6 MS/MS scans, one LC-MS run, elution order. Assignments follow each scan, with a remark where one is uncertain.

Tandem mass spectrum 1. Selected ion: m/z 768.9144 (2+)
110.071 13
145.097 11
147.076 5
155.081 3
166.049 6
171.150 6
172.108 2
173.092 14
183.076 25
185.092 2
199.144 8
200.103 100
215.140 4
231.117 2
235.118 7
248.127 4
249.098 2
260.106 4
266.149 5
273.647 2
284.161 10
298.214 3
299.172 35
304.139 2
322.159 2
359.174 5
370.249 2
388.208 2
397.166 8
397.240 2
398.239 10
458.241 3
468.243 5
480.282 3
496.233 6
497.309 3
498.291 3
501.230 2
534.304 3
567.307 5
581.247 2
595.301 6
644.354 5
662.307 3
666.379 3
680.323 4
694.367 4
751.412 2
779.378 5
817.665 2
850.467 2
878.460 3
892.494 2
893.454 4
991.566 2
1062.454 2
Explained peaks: 147.076 y2, 248.127 y3, 644.354 y7, 200.103 b2, 299.172 b3, 398.239 b4, 497.309 b5, 893.454 b8, 183.076 b2-NH3, 480.282 b5-NH3, 172.108 a2, 145.097 TA-CO internal, 155.081 TA-H2O internal, 171.150 VV-CO internal, 173.092 TA internal, 185.092 PS internal, 199.144 VV internal, 215.140 IT internal, 231.117 VM internal, 235.118 HP internal, 260.106 MQ internal, 266.149 PSV-H2O internal, 284.161 PSV internal, 298.214 VVV internal, 359.174 VMQ internal, 397.166 MQH internal, 458.241 VVMQ internal, 496.233 VMQH internal, 498.291 PSVIT internal, 110.071 imm. H
Peptide: AQVVVMQHPSVITAG, 99%

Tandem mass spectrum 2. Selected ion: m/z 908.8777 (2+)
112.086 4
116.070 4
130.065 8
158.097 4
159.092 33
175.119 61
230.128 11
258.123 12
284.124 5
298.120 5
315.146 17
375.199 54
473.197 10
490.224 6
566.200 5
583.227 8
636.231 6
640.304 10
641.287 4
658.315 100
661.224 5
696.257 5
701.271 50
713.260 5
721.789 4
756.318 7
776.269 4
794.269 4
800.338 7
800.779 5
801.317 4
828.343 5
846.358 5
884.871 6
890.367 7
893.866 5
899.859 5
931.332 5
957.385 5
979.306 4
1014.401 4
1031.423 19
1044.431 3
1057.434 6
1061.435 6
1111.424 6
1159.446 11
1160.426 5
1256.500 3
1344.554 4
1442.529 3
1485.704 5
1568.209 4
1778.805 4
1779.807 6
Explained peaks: 175.119 y1, 375.199 y3, 490.224 y4, 658.315 y6, 258.123 b2, 315.146 b3, 1159.446 b11, 1256.500 b12, 473.197 y4-NH3, 640.304 y6-H2O, 641.287 y6-NH3, 756.318 y7-NH3, 230.128 a2, 899.859 p-H2O^2, 284.124 DPA internal, 112.086 imm. R-NH3, 159.092 imm. W
Peptide: WAGVSGYVEGDPADAER plus a calcium ion in place of two protons (+37.947 Da), site not determined, 40%

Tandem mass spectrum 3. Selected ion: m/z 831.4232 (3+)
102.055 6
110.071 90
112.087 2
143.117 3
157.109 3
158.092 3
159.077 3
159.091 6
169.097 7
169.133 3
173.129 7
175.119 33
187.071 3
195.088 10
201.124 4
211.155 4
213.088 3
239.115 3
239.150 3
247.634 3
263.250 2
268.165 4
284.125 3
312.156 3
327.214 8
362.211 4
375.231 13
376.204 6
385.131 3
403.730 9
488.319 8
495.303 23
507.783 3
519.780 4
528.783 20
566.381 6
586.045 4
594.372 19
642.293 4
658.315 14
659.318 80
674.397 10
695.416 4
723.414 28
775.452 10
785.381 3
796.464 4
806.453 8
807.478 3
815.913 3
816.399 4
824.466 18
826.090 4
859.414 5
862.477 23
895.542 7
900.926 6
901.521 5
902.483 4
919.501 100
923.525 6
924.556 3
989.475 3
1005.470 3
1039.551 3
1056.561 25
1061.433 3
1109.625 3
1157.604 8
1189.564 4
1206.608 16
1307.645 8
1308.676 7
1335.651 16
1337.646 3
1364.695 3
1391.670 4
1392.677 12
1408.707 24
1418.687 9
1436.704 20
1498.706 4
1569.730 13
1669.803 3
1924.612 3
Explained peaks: 175.119 y1, 375.231 y3, 488.319 y4, 674.397 y5, 775.452 y6, 862.477 y7, 919.501 y8, 1056.561 y9, 528.783 y9^2, 1157.604 y10, 1498.706 y13, 1569.730 y14, 327.214 b3, 495.303 b5, 594.372 b6, 723.414 b7, 362.211 b7^2, 824.466 b8, 923.525 b9, 1206.608 b12, 1335.651 b13, 1436.704 b14, 859.414 b17^2, 157.109 y1-H2O, 158.092 y1-NH3, 902.483 y8-NH3, 519.780 y9-H2O^2, 239.150 b2-NH3, 806.453 b8-H2O, 403.730 b8-H2O^2, 659.318 b13-H2O^2, 1418.687 b14-H2O, 900.926 b18-H2O^2, 566.381 a6, 695.416 a7, 796.464 a8, 895.542 a9, 1408.707 a14, 169.097 AP internal, 173.129 TV-CO internal, 195.088 HG internal, 201.124 TV internal, 239.115 TH internal, 268.165 VAP internal, 102.055 imm. E, 110.071 imm. H, 112.087 imm. R-NH3, 159.091 imm. W
Peptide: RVAPAVETVAD(-18.01)DETHGSTWISLR, 45%; RVAPAVETVADD(-18.01)ETHGSTWISLR, 45%

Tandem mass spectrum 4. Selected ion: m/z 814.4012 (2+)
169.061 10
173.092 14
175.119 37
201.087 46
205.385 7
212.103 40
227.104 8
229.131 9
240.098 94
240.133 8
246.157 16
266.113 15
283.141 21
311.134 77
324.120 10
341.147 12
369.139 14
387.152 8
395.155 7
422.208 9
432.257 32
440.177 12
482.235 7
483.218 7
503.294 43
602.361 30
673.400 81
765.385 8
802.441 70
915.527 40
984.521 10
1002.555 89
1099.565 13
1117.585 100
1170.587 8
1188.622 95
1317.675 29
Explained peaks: 175.119 y1, 246.157 y2, 432.257 y4, 503.294 y5, 602.361 y6, 673.400 y7, 802.441 y8, 915.527 y9, 1002.555 y10, 1117.585 y11, 1188.622 y12, 1317.675 y13, 169.061 b2, 240.098 b3, 311.134 b4, 440.177 b5, 229.131 y2-NH3, 1099.565 y11-H2O, 212.103 a3, 283.141 a4, 173.092 AE-CO internal, 201.087 AE internal, 387.152 AEAD internal
Peptide: D(-18.01)AAAEADSLEAVASVAR, 85%

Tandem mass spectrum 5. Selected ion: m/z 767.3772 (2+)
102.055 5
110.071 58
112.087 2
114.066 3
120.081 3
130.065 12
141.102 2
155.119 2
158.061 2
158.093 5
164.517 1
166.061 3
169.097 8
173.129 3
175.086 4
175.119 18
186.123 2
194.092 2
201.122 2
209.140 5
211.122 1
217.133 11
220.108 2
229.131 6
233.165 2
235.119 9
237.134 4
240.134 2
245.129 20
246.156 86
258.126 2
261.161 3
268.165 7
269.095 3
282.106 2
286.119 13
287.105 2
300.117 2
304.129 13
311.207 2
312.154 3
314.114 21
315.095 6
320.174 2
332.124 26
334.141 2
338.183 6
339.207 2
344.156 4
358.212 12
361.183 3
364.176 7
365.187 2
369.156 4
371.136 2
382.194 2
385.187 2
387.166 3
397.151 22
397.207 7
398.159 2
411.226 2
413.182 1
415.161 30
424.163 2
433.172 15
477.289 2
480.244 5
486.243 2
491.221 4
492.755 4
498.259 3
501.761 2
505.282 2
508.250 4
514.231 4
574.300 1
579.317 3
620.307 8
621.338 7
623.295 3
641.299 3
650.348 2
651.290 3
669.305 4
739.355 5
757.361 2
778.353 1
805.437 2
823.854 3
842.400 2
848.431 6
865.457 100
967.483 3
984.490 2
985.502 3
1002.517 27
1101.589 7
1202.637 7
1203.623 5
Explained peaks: 175.119 y1, 246.156 y2, 361.183 y3, 508.250 y4, 621.338 y5, 865.457 y7, 1002.517 y8, 501.761 y8^2, 1101.589 y9, 1202.637 y10, 332.124 b2, 433.172 b3, 669.305 b5, 158.093 y1-NH3, 229.131 y2-NH3, 344.156 y3-NH3, 491.221 y4-NH3, 848.431 y7-NH3, 492.755 y8-H2O^2, 314.114 b2-H2O, 415.161 b3-H2O, 514.231 b4-H2O, 651.290 b5-H2O, 102.055 a1, 304.129 a2, 173.129 TV-CO internal, 201.122 TV internal, 209.140 VH-CO internal, 217.133 PF-CO internal, 233.165 FL-CO internal, 235.119 HP internal, 237.134 VH internal, 245.129 PF internal, 261.161 FL internal, 320.174 TVH-H2O internal, 334.141 FDA internal, 338.183 TVH internal, 358.212 PFL internal, 505.282 PFLF internal, 620.307 PFLFD internal, 110.071 imm. H, 112.087 imm. R-NH3, 120.081 imm. F
Peptide: EW(+15.99)TVHPFLFDAR, 75%

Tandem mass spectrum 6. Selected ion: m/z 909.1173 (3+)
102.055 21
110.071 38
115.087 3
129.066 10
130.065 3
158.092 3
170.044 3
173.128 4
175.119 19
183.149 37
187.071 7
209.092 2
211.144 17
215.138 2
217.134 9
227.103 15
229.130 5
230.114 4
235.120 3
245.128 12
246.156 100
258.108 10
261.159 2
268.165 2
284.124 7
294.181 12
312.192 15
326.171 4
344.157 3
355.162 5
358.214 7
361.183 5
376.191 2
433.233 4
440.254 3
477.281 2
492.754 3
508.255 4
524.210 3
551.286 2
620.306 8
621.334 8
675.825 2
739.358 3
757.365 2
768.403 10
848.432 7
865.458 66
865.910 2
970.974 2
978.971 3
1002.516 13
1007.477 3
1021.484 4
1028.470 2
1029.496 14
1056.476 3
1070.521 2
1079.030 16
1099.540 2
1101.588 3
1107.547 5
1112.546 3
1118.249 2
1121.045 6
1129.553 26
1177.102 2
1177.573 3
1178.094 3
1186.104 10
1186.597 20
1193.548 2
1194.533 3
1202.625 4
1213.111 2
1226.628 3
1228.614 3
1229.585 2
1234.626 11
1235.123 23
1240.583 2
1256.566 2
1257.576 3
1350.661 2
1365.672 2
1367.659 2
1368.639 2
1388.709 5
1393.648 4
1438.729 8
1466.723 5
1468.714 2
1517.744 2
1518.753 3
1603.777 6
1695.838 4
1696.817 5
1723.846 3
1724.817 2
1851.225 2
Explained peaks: 175.119 y1, 246.156 y2, 361.183 y3, 508.255 y4, 621.334 y5, 768.403 y6, 865.458 y7, 433.233 y7^2, 1002.516 y8, 1101.588 y9, 1202.625 y10, 1388.709 y11, 1517.744 y12, 978.971 y16^2, 1029.496 y17^2, 1079.030 y18^2, 1129.553 y19^2, 1186.104 y20^2, 1234.626 y21^2, 129.066 b2, 258.108 b3, 355.162 b4, 158.092 y1-NH3, 229.130 y2-NH3, 344.157 y3-NH3, 376.191 y6-NH3^2, 848.432 y7-NH3, 492.754 y8-H2O^2, 1070.521 y18-NH3^2, 1121.045 y19-NH3^2, 1177.573 y20-NH3^2, 230.114 a3, 183.149 PL-CO internal, 187.071 GE internal, 209.092 EP-H2O internal, 211.144 PL internal, 215.138 LT internal, 217.134 PF-CO internal, 227.103 EP internal, 235.120 HP internal, 245.128 PF internal, 261.159 FL internal, 284.124 GEP internal, 294.181 PLT-H2O internal, 312.192 PLT internal, 358.214 PFL internal, 620.306 PFLFD internal, 102.055 imm. E, 110.071 imm. H, 1186.597 y20^2+i, 1235.123 y21^2+i, 1518.753 y12+i
Peptide: AGEPLTVTD(-18.01)EGREWTVHPFLFDAR, 50%; AGEPLTVTDE(-18.01)GREWTVHPFLFDAR, 20%; AGEPLTVTDEGRE(-18.01)WTVHPFLFDAR, 10%

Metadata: Taxonomy: Haloferax volcanii. Conditions of this sample: material: cytoplasmic extract, nickel affinity eluate; extract: His6-tag co-affinity isolation, tryptic digest. Protein cleavage by trypsin. Tandem mass spectra were obtained on LTQ Orbitrap Velos by means of HCD fragmentation.